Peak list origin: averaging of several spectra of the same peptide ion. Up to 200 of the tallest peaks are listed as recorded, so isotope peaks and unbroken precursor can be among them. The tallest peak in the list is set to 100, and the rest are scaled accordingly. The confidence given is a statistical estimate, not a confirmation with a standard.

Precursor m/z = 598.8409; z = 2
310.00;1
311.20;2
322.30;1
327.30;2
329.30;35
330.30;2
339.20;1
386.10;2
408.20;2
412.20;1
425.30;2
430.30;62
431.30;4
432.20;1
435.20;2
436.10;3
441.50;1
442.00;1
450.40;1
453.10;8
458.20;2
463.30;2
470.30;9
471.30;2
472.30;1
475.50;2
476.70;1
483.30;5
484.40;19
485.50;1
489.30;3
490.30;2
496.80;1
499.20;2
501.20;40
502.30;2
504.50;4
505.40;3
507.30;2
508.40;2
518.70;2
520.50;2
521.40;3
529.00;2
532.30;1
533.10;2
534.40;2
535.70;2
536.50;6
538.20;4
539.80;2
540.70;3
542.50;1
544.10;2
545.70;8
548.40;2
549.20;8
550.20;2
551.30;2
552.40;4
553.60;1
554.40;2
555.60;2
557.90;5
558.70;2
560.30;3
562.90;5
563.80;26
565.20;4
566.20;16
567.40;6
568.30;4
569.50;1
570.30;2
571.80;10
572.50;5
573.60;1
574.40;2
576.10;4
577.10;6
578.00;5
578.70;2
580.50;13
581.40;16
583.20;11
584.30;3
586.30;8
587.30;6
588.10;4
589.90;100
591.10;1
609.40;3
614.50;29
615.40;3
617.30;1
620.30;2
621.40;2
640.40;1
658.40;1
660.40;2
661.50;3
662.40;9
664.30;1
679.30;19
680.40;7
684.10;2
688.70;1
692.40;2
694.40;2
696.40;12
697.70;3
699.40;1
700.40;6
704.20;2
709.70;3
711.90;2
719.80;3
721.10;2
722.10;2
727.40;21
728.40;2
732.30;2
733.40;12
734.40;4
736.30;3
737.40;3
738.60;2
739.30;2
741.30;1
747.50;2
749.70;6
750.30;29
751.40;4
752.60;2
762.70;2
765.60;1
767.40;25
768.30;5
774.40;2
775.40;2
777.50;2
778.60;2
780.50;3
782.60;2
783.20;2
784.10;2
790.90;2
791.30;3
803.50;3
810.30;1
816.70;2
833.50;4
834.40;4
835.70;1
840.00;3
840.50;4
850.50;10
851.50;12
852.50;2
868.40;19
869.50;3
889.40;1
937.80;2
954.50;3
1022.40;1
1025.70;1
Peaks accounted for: 329.30 -> y3; 430.30 -> y4; 431.30 -> y4 iso1; 453.10 -> b5-NH3; 470.30 -> b5; 471.30 -> b5 iso1; 501.20 -> y5; 502.30 -> y5 iso1; 566.20 -> b6-NH3; 583.20 -> b6; 584.30 -> b6 iso1; 589.90 -> prec-H2O^2; 614.50 -> y6; 615.40 -> y6 iso1; 679.30 -> b7-NH3; 680.40 -> b7-NH3 iso1; 696.40 -> b7; 727.40 -> y7; 728.40 -> y7 iso1; 750.30 -> b8-NH3; 751.40 -> b8-NH3 iso1; 767.40 -> b8; 768.30 -> b8 iso1; 850.50 -> b9-H2O; 851.50 -> b9-NH3; 852.50 -> b9-NH3 iso1; 868.40 -> b9; 869.50 -> b9 iso1; 954.50 -> y9
Leading candidate: GNANLLIATPGR
Match confidence: confident, 99%
Alternative assignments: none found
Modified residues: none
Share of listed intensity explained: 54%
Bond coverage: 6 of 11
Protein's organism: Schizosaccharomyces pombe

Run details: The sample originates from Schizosaccharomyces pombe. The experiment used CID for fragmentation. The fragment scans are low resolution (about ±0.5 m/z).